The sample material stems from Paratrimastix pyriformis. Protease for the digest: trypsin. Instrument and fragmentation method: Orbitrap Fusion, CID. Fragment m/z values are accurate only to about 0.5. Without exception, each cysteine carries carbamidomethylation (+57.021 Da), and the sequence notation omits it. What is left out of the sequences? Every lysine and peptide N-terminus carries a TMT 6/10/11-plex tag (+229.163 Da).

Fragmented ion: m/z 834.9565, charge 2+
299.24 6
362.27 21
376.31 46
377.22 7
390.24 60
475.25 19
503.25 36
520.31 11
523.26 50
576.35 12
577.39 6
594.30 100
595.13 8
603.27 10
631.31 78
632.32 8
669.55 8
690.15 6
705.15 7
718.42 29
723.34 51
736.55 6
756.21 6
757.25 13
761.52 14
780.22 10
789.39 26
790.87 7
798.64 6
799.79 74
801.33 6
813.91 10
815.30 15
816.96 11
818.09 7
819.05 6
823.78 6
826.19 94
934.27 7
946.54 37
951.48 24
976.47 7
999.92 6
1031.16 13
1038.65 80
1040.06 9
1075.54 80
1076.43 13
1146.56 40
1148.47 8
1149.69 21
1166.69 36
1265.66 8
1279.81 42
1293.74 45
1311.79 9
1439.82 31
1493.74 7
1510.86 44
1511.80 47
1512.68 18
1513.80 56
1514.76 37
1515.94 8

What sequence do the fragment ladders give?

The precursor m/z of 834.9565 at charge 2+ translates to a neutral mass of 1667.898 Da.

Take water plus a proton (19.018) as the start and read the y series from the C-terminus:
y1 376.31: +357.29 = K(+229.16)
y2 523.26: +146.95 = F
y3 594.30: +71.04 = A
y4 723.34: +129.04 = E
y6 951.48: +228.14 = a gap that may be D + L/I, or E + V, or M + P, or N + N (this step gives no order)
y7 1038.65: +87.17 = S
y8 1166.69: +128.04 = Q
y9 1279.81: +113.12 = L/I
Final y -> MH+: 389.10 = C(+57.02) with the terminal +229.16

b series, read from the N-terminus, starting from a proton (1.007):
b1 390.24: +389.23 = C(+57.02) with the terminal +229.16
b2 503.25: +113.01 = L/I
b3 631.31: +128.06 = Q
b4 718.42: +87.11 = S
b6 946.54: +228.12 = a gap that may be D + L/I, or E + V, or M + P, or N + N (this step gives no order)
b7 1075.54: +129.00 = E
b8 1146.56: +71.02 = A
b9 1293.74: +147.18 = F
Difference between MH+ less water and the last b ion: 357.16 = K(+229.16)

Together the steps give CLQS[gap 228.12]EAFK, with each open stretch written as its mass. L stands for leucine or isoleucine, which have the same mass.

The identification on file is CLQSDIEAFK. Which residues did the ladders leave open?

228.12 Da is DI, whose residues add up to 228.111.
Its calculated mass is 1667.896 Da, and the precursor gives 1667.898.

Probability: 99%
Labelled peaks:
376.31  y1
523.26  y2
594.30  y3
723.34  y4
951.48  y6
1038.65  y7
1166.69  y8
1279.81  y9
390.24  b1
503.25  b2
631.31  b3
718.42  b4
946.54  b6
1075.54  b7
1146.56  b8
1293.74  b9
576.35  y3-18
1149.69  y8-17
815.30  b5-18
362.27  a1
475.25  a2
603.27  a3
1265.66  a9
826.19  parent-18^2
377.22  y1+i
595.13  y3+i
632.32  b3+i
1076.43  b7+i